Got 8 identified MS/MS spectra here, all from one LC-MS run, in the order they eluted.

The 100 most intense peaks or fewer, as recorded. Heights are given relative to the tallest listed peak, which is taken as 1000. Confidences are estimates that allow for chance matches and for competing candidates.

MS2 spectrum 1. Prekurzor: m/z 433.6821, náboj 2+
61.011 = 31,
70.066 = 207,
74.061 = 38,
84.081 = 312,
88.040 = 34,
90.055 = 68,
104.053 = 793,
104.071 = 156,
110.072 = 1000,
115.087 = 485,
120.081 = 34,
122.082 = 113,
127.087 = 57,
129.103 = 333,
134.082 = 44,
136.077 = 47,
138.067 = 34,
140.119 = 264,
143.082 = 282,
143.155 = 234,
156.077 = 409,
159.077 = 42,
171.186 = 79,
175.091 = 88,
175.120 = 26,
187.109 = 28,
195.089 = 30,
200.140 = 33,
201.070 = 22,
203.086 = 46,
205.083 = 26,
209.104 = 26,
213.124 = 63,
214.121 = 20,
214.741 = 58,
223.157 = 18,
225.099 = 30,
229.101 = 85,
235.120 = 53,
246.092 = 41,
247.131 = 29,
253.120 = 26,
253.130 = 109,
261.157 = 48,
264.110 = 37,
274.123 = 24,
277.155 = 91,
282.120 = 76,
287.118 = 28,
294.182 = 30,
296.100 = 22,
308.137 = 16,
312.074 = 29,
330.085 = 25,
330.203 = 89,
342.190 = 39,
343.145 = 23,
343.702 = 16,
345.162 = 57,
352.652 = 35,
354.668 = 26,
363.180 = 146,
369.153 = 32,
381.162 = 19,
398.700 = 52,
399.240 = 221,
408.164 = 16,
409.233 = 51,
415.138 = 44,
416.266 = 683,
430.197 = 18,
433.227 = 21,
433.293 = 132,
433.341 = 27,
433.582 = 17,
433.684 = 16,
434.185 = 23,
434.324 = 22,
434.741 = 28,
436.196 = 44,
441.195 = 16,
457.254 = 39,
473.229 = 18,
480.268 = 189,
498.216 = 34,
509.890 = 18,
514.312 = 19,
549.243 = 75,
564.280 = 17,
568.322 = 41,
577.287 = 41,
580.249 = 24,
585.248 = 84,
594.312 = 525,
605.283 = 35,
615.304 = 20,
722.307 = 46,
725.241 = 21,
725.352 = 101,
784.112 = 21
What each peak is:
287.12,y2+
441.20,y4+
498.22,y5+
585.25,y6+
722.31,y7+
282.12,b3+
369.15,b4+
580.25,b7+
352.65,y7-H2O++
381.16,y8-H2O++
264.11,b3-H2O+
408.16,b5-H2O+
433.68,prec++
70.07,immonium P
104.05,immonium M
110.07,immonium H
Best match: SGHSGPGHM
Chance of being right: 0.99
Alternatives: none

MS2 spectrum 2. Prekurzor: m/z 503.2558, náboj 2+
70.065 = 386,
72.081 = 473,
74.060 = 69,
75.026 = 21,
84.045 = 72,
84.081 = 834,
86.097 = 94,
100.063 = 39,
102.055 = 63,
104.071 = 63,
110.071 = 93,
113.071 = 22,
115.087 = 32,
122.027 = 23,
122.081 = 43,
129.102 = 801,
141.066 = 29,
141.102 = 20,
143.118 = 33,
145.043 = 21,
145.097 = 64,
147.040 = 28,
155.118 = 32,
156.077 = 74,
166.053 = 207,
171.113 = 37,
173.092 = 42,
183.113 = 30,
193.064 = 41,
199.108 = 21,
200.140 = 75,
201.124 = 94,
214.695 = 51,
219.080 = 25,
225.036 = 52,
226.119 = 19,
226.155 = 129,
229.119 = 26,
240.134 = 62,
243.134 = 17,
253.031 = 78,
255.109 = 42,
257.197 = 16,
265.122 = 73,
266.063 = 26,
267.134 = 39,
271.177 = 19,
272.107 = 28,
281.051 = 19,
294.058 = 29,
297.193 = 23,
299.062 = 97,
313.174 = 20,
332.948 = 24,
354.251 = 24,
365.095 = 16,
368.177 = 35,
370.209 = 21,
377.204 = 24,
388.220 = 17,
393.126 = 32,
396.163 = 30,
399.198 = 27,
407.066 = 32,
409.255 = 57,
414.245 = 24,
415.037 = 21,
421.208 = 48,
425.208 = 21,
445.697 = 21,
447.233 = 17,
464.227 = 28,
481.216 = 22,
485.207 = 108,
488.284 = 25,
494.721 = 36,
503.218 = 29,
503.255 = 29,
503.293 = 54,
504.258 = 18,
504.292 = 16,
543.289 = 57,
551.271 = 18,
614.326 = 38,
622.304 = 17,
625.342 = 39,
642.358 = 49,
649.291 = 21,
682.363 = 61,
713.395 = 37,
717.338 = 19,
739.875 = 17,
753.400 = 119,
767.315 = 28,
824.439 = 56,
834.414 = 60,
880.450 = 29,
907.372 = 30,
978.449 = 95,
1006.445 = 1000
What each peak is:
166.05,y1+
265.12,y2+
173.09,b2+
388.22,b4+
102.06,y1-CH4SO+
201.12,y2-CH4SO+
370.21,b4-H2O+
74.06,a1+
145.10,a2+
503.26,prec++
70.07,immonium P
72.08,immonium V
84.05,immonium Q-NH3
84.08,immonium K-NH3
Best match: TAKSPQQVM(ox)
Chance of being right: 0.90
Alternatives: none

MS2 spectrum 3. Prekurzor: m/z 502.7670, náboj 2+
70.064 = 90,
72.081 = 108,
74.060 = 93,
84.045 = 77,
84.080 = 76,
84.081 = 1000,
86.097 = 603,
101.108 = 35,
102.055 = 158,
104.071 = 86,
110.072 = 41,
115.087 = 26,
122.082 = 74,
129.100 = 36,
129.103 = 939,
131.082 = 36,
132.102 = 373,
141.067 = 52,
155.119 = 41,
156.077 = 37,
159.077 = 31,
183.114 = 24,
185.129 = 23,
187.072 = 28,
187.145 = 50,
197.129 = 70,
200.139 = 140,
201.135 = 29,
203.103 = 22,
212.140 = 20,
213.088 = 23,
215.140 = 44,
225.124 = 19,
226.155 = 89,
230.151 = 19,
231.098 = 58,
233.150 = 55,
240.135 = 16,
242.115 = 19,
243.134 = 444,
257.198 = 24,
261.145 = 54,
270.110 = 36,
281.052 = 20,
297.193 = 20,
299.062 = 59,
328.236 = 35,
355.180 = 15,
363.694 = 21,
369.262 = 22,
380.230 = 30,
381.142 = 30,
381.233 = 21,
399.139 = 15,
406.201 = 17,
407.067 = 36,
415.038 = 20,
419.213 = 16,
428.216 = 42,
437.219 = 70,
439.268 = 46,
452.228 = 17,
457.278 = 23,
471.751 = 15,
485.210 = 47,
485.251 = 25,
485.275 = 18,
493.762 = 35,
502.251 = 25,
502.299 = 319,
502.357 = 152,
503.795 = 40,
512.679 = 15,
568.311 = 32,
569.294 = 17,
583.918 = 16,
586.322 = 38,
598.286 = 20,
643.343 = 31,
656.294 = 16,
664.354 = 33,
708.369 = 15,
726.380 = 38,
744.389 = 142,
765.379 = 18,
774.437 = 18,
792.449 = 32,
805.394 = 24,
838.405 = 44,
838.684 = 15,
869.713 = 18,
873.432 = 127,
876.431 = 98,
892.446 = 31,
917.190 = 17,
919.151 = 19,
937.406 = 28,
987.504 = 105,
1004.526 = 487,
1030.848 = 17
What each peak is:
132.10,y1+
261.15,y2+
419.21,y4+
805.39,y7+
876.43,y8+
200.14,b2+
328.24,b3+
457.28,b4+
586.32,b5+
643.34,b6+
744.39,b7+
873.43,b8+
437.22,b8++
243.13,y2-H2O+
183.11,b2-NH3+
439.27,b4-H2O+
568.31,b5-H2O+
569.29,b5-NH3+
726.38,b7-H2O+
363.69,b7-H2O++
428.22,b8-H2O++
101.11,a1+
493.76,prec-H2O++
1004.53,prec+
74.06,immonium T
84.05,immonium E-H2O
84.08,immonium K-NH3
86.10,immonium L/I
102.06,immonium E
Best match: KAKEEGTEL
Chance of being right: 0.99
Alternatives: none

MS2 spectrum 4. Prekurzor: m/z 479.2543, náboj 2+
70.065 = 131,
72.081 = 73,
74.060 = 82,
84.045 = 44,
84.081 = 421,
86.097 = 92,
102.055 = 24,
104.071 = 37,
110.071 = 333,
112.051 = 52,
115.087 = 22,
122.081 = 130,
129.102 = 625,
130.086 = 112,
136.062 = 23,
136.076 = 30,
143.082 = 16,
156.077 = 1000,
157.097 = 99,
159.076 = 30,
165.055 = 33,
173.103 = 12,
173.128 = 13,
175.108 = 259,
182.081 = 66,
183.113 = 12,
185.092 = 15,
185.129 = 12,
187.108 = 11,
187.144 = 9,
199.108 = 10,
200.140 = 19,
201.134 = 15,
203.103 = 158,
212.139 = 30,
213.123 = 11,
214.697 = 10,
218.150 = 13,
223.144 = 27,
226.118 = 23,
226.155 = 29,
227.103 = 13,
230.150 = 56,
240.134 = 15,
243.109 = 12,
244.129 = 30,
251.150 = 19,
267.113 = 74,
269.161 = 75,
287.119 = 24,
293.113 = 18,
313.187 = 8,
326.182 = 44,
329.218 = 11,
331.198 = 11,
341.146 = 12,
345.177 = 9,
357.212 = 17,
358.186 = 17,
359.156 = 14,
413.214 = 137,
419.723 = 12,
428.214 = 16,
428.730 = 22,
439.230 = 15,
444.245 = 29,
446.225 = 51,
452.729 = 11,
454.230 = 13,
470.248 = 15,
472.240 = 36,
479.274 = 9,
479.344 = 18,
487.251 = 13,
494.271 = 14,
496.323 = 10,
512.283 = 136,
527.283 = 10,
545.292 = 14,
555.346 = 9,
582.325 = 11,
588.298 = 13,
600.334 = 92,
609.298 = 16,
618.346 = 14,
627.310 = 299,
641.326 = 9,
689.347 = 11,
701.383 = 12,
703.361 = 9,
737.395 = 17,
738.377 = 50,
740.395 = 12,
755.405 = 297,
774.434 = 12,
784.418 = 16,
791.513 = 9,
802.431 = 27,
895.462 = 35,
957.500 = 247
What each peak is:
156.08,y1+
269.16,y2+
326.18,y3+
413.21,y4+
512.28,y5+
627.31,y6+
755.41,y7+
428.73,y8++
203.10,b2+
331.20,b3+
446.23,b4+
545.29,b5+
689.35,b7+
345.18,b7++
802.43,b8+
251.15,y2-H2O+
494.27,y5-H2O+
609.30,y6-H2O+
737.40,y7-H2O+
738.38,y7-NH3+
419.72,y8-H2O++
185.09,b2-H2O+
313.19,b3-H2O+
428.21,b4-H2O+
527.28,b5-H2O+
784.42,b8-H2O+
74.06,a1+
175.11,a2+
774.43,a8+
470.25,prec-H2O++
957.50,prec+
187.11,internal-VS
212.14,internal-TK-H2O
230.15,internal-TK
244.13,internal-KD
357.21,internal-VSGL
359.16,internal-DVSG
444.25,internal-TKDV
72.08,immonium V
84.08,immonium K-NH3
86.10,immonium L/I
110.07,immonium H
Best match: TTKDVSGLH
Chance of being right: 0.99
Alternatives: none

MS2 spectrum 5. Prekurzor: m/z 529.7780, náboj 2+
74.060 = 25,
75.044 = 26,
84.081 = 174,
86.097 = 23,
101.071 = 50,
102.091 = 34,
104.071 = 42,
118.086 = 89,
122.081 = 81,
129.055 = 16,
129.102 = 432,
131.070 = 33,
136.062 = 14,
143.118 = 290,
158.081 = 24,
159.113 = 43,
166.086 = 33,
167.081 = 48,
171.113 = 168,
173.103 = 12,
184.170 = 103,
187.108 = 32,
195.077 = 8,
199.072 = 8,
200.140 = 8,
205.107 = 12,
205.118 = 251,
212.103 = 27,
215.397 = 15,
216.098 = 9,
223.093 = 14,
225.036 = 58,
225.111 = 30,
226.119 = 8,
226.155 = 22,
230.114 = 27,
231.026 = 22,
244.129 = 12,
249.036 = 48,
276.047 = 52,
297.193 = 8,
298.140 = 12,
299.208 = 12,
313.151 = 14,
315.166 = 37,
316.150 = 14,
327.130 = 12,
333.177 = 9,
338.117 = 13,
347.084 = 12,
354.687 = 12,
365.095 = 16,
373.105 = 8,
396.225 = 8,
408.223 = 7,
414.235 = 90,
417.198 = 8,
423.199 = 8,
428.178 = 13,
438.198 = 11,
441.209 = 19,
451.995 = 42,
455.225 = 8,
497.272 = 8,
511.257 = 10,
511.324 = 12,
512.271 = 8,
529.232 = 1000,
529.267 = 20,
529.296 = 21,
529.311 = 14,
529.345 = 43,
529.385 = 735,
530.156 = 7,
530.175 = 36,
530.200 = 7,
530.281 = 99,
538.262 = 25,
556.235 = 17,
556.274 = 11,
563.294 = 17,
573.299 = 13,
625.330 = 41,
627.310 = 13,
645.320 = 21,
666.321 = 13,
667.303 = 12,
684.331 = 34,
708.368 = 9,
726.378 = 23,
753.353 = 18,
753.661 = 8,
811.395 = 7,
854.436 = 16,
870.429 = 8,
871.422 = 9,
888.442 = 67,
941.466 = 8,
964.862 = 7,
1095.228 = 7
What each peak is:
118.09,y1+
205.12,y2+
333.18,y3+
645.32,y6+
888.44,y8+
171.11,b2+
299.21,b3+
414.24,b4+
625.33,b6+
726.38,b7+
854.44,b8+
941.47,b9+
187.11,y2-H2O+
315.17,y3-H2O+
316.15,y3-NH3+
417.20,y4-NH3+
627.31,y6-H2O+
870.43,y8-H2O+
871.42,y8-NH3+
396.23,b4-H2O+
708.37,b7-H2O+
354.69,b7-H2O++
143.12,a2+
313.15,internal-PNT
327.13,internal-DPN
428.18,internal-DPNT
441.21,internal-PNTQ
455.23,internal-KDPN
74.06,immonium T
84.08,immonium K-NH3
101.07,immonium Q
Best match: AVKDPNTQSV
Chance of being right: 0.99
Alternatives: none

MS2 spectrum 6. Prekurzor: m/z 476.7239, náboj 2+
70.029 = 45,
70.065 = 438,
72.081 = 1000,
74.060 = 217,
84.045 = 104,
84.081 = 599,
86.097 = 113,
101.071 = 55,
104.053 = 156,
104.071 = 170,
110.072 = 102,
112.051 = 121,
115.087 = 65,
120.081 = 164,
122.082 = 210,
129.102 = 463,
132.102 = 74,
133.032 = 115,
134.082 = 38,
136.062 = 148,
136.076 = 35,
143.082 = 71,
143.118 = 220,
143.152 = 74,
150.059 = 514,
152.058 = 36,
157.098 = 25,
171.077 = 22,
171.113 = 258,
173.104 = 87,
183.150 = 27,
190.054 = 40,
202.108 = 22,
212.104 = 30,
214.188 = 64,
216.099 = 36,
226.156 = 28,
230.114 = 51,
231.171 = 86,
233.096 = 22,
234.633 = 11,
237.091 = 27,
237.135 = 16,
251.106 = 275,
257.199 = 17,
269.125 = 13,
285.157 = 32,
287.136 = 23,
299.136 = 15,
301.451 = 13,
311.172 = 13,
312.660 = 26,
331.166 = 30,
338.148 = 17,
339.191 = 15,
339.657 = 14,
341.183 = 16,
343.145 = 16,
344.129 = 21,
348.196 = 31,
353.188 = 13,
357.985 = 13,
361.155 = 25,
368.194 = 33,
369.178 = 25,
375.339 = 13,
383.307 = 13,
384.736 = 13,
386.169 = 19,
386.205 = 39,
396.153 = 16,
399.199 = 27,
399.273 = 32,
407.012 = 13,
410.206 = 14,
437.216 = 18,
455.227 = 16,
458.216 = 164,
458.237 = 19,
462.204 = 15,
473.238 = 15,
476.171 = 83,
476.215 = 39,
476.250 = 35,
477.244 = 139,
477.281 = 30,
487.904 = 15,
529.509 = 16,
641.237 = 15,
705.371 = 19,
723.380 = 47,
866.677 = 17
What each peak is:
150.06,y1+
251.11,y2+
171.11,b2+
285.16,b3+
386.21,b4+
473.24,b5+
233.10,y2-H2O+
361.16,y3-H2O+
462.20,y4-H2O+
368.19,b4-H2O+
369.18,b4-NH3+
455.23,b5-H2O+
143.12,a2+
269.13,internal-ANT-H2O
287.14,internal-ANT
72.08,immonium V
74.06,immonium T
84.05,immonium Q-NH3
101.07,immonium Q
104.05,immonium M
Best match: VANTSTQTM
Chance of being right: 0.99
Alternatives: none

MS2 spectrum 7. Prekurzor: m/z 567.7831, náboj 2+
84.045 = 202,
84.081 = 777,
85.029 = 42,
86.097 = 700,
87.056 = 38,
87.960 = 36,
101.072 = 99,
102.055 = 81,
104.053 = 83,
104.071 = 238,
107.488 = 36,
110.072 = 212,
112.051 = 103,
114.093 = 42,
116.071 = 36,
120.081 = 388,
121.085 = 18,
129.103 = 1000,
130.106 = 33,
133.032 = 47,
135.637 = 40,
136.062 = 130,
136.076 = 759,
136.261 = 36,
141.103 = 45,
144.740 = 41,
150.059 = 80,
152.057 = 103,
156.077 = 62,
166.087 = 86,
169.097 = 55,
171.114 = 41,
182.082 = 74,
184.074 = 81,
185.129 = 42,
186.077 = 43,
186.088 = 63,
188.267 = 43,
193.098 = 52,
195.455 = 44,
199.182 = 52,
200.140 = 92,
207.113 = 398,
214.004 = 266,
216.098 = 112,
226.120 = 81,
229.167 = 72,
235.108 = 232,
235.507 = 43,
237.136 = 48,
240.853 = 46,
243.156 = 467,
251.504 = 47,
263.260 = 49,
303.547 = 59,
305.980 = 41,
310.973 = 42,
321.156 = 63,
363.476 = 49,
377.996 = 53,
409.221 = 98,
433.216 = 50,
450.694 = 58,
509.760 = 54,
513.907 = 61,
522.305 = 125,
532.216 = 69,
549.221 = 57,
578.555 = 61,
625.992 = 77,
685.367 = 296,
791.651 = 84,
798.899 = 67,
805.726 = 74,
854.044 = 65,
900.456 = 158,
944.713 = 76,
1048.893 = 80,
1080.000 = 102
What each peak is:
182.08,y1+
409.22,y3+
522.31,y4+
685.37,y5+
900.46,y7+
235.11,b2+
321.16,y2-NH3+
207.11,a2+
84.05,immonium Q-NH3
86.10,immonium L/I
101.07,immonium Q
136.08,immonium Y
Best match: YASQYIARY
Chance of being right: 0.98
Alternatives: none

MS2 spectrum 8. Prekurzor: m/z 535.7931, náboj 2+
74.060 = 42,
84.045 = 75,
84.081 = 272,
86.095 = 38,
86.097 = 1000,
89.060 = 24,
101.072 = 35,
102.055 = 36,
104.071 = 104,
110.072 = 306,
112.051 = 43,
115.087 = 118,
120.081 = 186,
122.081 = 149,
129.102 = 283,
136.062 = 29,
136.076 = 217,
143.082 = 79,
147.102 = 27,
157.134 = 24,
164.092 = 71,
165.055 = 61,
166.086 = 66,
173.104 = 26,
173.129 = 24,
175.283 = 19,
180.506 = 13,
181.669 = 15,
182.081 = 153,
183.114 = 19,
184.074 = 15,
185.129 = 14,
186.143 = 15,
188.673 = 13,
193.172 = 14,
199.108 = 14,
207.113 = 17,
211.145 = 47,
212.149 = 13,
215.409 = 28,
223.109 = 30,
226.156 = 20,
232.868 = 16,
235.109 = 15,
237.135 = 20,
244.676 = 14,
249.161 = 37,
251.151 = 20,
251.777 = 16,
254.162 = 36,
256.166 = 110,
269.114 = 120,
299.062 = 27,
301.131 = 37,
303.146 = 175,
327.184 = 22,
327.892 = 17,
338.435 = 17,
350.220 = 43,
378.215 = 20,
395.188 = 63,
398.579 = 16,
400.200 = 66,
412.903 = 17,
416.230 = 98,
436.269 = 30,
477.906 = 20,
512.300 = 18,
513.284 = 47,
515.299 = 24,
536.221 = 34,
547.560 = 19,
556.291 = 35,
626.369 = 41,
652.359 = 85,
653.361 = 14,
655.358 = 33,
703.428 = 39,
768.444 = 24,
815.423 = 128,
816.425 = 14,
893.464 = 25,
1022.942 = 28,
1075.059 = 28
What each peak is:
166.09,y1+
303.15,y2+
416.23,y3+
515.30,y4+
652.36,y5+
815.42,y6+
143.08,b2+
256.17,b3+
556.29,b5+
655.36,b6+
768.44,b7+
115.09,a2+
157.13,internal-AI-CO
185.13,internal-AI
237.14,internal-HV
251.15,internal-LH
301.13,internal-YH
350.22,internal-HVL
400.20,internal-YHV
513.28,internal-IYHV
86.10,immonium L/I
110.07,immonium H
120.08,immonium F
136.08,immonium Y
653.36,y5+ isotope
816.43,y6+ isotope
Best match: AAIYHVLHF
Chance of being right: 0.99
Alternatives: none

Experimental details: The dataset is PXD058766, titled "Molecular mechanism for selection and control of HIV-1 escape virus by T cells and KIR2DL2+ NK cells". Organisms in this study: Homo sapiens and Human immunodeficiency virus 1. Proteolytic digestion was not part of the sample preparation. The instrument used was Q Exactive HF.